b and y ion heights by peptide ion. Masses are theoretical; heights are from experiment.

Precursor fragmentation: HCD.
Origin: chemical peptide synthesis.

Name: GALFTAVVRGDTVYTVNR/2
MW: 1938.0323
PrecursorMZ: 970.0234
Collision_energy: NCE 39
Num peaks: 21
129.066 3 b2
175.119 100 y1
242.150 75 b3
289.162 9 y2
388.230 9 y3
389.218 15 b4
489.278 17 y4
490.266 9 b5
561.303 18 b6
652.341 19 y5
660.372 7 b7
725.394 9 y13²⁺
725.888 8 b14²⁺
751.410 7 y6
852.457 73 y7
915.541 7 b9
1024.506 49 y9
1087.589 57 b11
1188.637 14 b12
1287.706 19 b13
1450.769 12 b14

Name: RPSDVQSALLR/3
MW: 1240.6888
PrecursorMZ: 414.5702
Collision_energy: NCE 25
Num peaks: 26
175.119 8 y1
201.147 1 y3²⁺
228.614 2 b4²⁺
236.666 1 y4²⁺
254.161 2 b2
278.148 5 b5²⁺
280.182 2 y5²⁺
288.203 16 y2
341.193 2 b3
342.177 5 b6²⁺
344.211 2 y6²⁺
385.693 4 b7²⁺
401.287 33 y3
421.212 1 b8²⁺
456.220 100 b4
472.324 26 y4
477.754 1 b9²⁺
534.296 1 b10²⁺
555.289 59 b5
559.356 94 y5
683.347 13 b6
687.415 11 y6
770.379 3 b7
786.483 1 y7
841.416 2 b8
954.500 1 b9

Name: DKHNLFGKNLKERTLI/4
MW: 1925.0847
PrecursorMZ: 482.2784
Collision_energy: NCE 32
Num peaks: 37
132.102 25 y1
191.098 4 b3²⁺
244.129 12 b2
245.186 3 y2
248.119 27 b4²⁺
304.661 28 b5²⁺
372.236 1 y9³⁺
378.195 10 b6²⁺
381.188 12 b3
389.880 1 b10³⁺
391.243 3 y10³⁺
432.579 6 b11³⁺
436.782 3 y7²⁺
440.266 11 y11³⁺
470.754 9 b8²⁺
475.593 1 b12³⁺
493.803 15 y8²⁺
495.231 33 b4
502.335 12 y4
515.975 5 y13³⁺
527.627 1 b13³⁺
527.775 6 b9²⁺
557.851 11 y9²⁺
561.662 49 y14³⁺
586.362 100 y10²⁺
599.004 9 b15³⁺
604.360 5 y15³⁺
608.315 10 b5
631.377 44 y5
659.896 92 y11²⁺
716.438 8 y12²⁺
755.383 1 b6
759.472 20 y6
773.459 6 y13²⁺
872.556 9 y7
986.599 9 y8
1171.716 1 y10

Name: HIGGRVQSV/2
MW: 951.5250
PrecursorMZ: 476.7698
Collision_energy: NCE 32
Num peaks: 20
118.086 1 y1
205.118 2 y2
251.150 33 b2
261.151 1 b5²⁺
308.172 1 b3
310.685 1 b6²⁺
333.177 1 y3
365.193 1 b4
374.714 3 b7²⁺
408.240 1 y8²⁺
418.230 2 b8²⁺
432.245 1 y4
521.294 1 b5
588.346 1 y5
620.363 1 b6
645.368 2 y6
702.389 100 y7
748.421 1 b7
815.473 40 y8
835.453 1 b8

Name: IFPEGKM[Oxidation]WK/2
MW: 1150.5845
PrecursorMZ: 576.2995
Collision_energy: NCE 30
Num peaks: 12
147.113 3 y1
261.160 10 b2
333.192 1 y2
397.697 1 y6²⁺
446.223 100 y7²⁺
480.228 2 y3
519.758 14 y8²⁺
608.323 1 y4
665.344 10 y5
794.387 7 y6
891.439 43 y7
1038.508 1 y8

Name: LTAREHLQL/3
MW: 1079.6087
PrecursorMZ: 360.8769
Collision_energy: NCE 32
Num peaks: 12
132.102 33 y1
215.139 6 b2
260.160 7 y2
354.693 48 b6²⁺
411.235 5 b7²⁺
442.277 5 b4
475.264 11 b8²⁺
484.270 4 y8²⁺
571.320 13 b5
708.379 100 b6
795.447 3 y6
821.463 8 b7

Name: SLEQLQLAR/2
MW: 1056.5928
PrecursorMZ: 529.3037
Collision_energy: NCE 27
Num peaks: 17
175.119 14 y1
201.123 61 b2
246.156 22 y2
300.695 3 y5²⁺
330.166 15 b3
359.240 30 y3
364.724 2 y6²⁺
429.246 10 y7²⁺
458.225 10 b4
485.788 4 y8²⁺
487.299 51 y4
571.309 7 b5
600.383 49 y5
699.367 3 b6
728.441 57 y6
812.451 2 b7
857.484 100 y7

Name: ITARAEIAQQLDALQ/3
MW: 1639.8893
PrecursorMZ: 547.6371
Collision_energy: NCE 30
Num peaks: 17
147.076 100 y1
215.139 7 b2
260.160 12 y2
413.743 4 b8²⁺
442.277 3 b4
477.772 14 b9²⁺
541.801 25 b10²⁺
559.309 3 y5
598.343 10 b11²⁺
642.357 20 b6
655.857 9 b12²⁺
691.375 3 b13²⁺
755.441 27 b7
826.478 28 b8
954.537 22 b9
1082.595 7 b10
1381.743 6 b13

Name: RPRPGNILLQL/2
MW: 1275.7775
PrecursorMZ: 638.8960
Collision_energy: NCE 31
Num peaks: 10
132.102 13 y1
254.161 20 b2
260.160 26 y2
410.262 18 b3
452.777 45 b8²⁺
509.319 65 b9²⁺
573.349 100 b10²⁺
791.464 11 b7
867.530 13 y8
1120.684 22 y10

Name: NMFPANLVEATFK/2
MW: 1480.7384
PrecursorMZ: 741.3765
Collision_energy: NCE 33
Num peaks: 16
147.113 11 y1
246.091 51 b2
294.181 5 y2
393.159 53 b3
395.229 5 y3
466.266 9 y4
545.301 25 y10²⁺
595.309 19 y5
618.835 14 y11²⁺
694.377 16 y6
807.461 8 y7
887.444 21 b8
921.504 14 y8
992.541 16 y9
1089.594 100 y10
1236.662 18 y11

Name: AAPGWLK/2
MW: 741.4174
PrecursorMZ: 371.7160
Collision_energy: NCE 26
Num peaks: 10
143.081 15 b2
147.113 5 y1
240.134 1 b3
260.197 3 y2
300.679 100 y5²⁺
336.197 1 y6²⁺
446.276 4 y3
503.298 15 y4
600.350 37 y5
671.388 1 y6

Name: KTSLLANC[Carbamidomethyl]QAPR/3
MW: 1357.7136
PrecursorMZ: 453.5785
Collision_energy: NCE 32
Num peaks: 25
136.589 5 y2²⁺
172.108 2 y3²⁺
175.119 32 y1
230.150 7 b2
236.137 1 y4²⁺
272.172 64 y2
307.697 2 b6²⁺
316.153 11 y5²⁺
317.182 4 b3
343.209 100 y3
364.719 3 b7²⁺
373.174 2 y6²⁺
408.693 1 y7²⁺
430.266 42 b4
444.734 4 b8²⁺
471.267 59 y4
543.350 52 b5
614.387 28 b6
631.298 40 y5
728.430 7 b7
745.341 19 y6
816.378 8 y7
888.461 2 b8
929.462 1 y8
1016.519 1 b9

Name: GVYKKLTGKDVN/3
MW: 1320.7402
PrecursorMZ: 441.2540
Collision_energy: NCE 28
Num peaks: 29
133.061 63 y1
157.097 41 b2
232.129 7 y2
288.679 1 b5²⁺
317.164 8 y6²⁺
320.160 4 b3
345.221 10 b6²⁺
347.156 1 y3
373.706 2 y7²⁺
395.745 2 b7²⁺
437.753 13 y8²⁺
448.255 1 b4
475.251 2 y4
488.303 5 b9²⁺
501.801 20 y9²⁺
532.273 18 y5
545.816 13 b10²⁺
576.350 6 b5
583.332 100 y10²⁺
595.351 21 b11²⁺
632.867 1 y11²⁺
633.320 17 y6
689.434 3 b6
746.404 7 y7
790.482 1 b7
847.504 1 b8
874.499 11 y8
975.599 1 b9
1090.625 1 b10

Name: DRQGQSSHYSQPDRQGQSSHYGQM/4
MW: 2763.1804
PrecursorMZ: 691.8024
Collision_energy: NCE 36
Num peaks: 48
150.058 14 y1
229.111 2 b4²⁺
272.135 7 b2
278.117 19 y2
293.141 3 b5²⁺
335.138 11 y3
336.657 4 b6²⁺
380.173 2 b7²⁺
400.194 3 b3
448.702 100 b8²⁺
457.215 4 b4
498.202 14 y4
530.234 41 b9²⁺
548.249 10 b14³⁺
573.750 32 b10²⁺
585.274 14 b5
590.935 3 b15³⁺
635.261 10 y5
637.779 34 b11²⁺
639.786 10 y11²⁺
652.628 13 b17³⁺
669.291 12 y17³⁺
672.306 38 b6
681.639 24 b18³⁺
686.305 19 b12²⁺
697.299 2 y12²⁺
698.301 2 y18³⁺
710.650 37 b19³⁺
722.293 5 y6
727.312 3 y19³⁺
743.819 7 b13²⁺
745.826 29 y13²⁺
756.336 34 b20³⁺
759.338 66 b7
809.325 3 y7
809.855 4 y14²⁺
810.690 5 b21³⁺
829.698 18 b22³⁺
853.371 31 y15²⁺
872.384 4 b23³⁺
896.397 16 b8
934.903 23 y16²⁺
978.439 4 b17²⁺
1003.432 4 y17²⁺
1021.955 5 b18²⁺
1065.471 23 b19²⁺
1134.000 2 b20²⁺
1371.604 2 b12